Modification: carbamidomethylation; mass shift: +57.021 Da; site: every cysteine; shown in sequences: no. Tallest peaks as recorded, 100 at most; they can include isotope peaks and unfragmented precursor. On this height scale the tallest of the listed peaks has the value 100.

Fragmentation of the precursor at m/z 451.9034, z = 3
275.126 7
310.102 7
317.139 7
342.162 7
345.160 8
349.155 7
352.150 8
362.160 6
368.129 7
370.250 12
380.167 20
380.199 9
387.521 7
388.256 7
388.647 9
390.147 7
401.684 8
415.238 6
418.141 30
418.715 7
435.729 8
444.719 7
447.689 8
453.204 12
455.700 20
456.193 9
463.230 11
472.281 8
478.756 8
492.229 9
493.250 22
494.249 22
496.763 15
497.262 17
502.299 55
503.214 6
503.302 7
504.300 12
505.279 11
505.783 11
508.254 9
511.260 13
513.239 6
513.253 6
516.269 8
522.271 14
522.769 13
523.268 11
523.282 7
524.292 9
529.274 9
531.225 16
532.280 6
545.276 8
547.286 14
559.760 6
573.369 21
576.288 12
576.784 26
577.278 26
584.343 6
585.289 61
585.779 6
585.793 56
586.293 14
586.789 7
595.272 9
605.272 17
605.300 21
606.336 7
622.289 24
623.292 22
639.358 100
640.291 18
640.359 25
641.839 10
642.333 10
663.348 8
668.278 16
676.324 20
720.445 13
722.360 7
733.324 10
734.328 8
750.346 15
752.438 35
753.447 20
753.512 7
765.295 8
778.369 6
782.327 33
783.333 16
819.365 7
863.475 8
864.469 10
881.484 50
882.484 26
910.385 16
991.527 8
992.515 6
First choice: ALCQELHNQLK
Match confidence: 99%
PTMs: only the fixed ones
Chemical formula: C57H96N18O18S
Precursor mass error: +1.0 ppm
Bonds covered: 8 of 10
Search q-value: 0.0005
Observed mass: 1352.688 Da
Stretches of unproven order: Q9-K11
Peak annotations: b3 at 345.160, internal-HNQ at 380.167, y3 at 388.256, internal-CQE at 418.141, b4-NH3 at 456.193, internal-LHNQ at 493.250, y8-NH3 2+ at 496.763, y8-NH3 2+ isotope at 497.262, y4 at 502.299, y4 isotope at 503.302, y8 2+ at 505.279, y8 2+ isotope at 505.783, internal-QELH at 508.254, internal-LCQE at 531.225, y9-H2O 2+ at 576.288, y9-NH3 2+ at 576.784, y9 2+ at 585.289, y9 2+ isotope at 585.793, y9 2+ 2nd isotope at 586.293, y5 at 639.358, y5 isotope at 640.359, y10 2+ at 641.839, y6 at 752.438, y6 isotope at 753.447, y7-H2O at 863.475, y7-NH3 at 864.469, y7 at 881.484, y7 isotope at 882.484, y8-H2O at 991.527, y8-NH3 at 992.515

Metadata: The origin of the sample is Adineta vaga. The sample: material: whole animal soluble protein extract. Digestion was done with trypsin. Analysis was carried out on timsTOF Pro.